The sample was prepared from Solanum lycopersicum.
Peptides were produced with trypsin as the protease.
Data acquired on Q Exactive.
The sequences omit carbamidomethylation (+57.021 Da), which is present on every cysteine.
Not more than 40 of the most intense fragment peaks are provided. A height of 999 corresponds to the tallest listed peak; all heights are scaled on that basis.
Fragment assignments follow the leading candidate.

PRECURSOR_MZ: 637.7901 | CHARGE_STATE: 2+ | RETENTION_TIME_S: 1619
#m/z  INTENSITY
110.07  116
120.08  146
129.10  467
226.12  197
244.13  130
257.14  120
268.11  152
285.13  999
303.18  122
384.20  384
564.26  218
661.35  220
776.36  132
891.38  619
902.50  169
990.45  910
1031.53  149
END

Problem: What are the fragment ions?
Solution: y_2 303.18; y_6 776.36; y_7 891.38; y_8 990.45; y_9²⁺ 564.26; b_2 285.13; b_3 384.20; a_2 257.14; Imm-H 110.07; Imm-F 120.08

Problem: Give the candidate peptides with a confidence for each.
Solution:
- FHVDQESEQR (confidence 99%)

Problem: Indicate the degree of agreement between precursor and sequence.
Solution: A theoretical m/z of 637.7916 puts the error at -2.4 ppm.

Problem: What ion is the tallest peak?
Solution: The signal at m/z 285.13 is annotated b_2: the first 2 residues (FH), charge 1+.